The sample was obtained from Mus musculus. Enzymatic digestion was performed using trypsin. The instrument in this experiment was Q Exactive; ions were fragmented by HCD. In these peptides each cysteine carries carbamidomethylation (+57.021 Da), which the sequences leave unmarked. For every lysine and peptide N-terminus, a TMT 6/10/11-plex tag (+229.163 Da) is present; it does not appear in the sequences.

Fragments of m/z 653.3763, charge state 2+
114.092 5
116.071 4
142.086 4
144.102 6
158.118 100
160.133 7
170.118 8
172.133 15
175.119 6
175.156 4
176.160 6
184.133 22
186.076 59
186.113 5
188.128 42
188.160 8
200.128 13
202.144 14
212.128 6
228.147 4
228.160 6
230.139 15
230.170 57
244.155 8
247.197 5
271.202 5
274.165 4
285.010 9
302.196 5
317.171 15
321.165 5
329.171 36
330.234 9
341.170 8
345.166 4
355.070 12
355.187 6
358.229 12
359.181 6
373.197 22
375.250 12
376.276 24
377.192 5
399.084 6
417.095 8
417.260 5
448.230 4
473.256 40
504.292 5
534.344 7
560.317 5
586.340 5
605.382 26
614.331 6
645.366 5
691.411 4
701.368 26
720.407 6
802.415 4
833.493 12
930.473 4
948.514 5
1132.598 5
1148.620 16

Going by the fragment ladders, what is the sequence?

For the precursor at m/z 653.3763 in charge state 2+, the neutral mass is 1304.738 Da.

The y ions, taken from the C-terminus, build up from water plus a proton (19.018):
y1 376.276: +357.258 = K(+229.16)
y3 605.382: +229.106 = a gap (could be Q + T, in either order)
y4 720.407: +115.025 = D
y5 833.493: +113.086 = L/I
y6 948.514: +115.021 = D
Gap between the last y ion and the whole peptide (MH+): 357.23 = Q with the terminal +229.16

Start at 1.007 (a proton) and follow the b series from the N-terminus:
b1 358.229: +357.222 = Q with the terminal +229.16
b2 473.256: +115.027 = D
b3 586.340: +113.084 = L/I
b4 701.368: +115.028 = D
b5 802.415: +101.047 = T
b6 930.473: +128.058 = Q
Subtract the last b ion from the whole peptide (MH+, less water): 357.26 = K(+229.16)

Matched peptide: QDIDTQK. Calculated mass: 1304.734 Da. Note that the steps do not separate L from I.

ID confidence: 0.98
Fragment annotation:
mz,ion
376.276,y1
605.382,y3
720.407,y4
833.493,y5
948.514,y6
358.229,b1
473.256,b2
586.340,b3
701.368,b4
802.415,b5
930.473,b6
330.234,a1
230.170,whole tag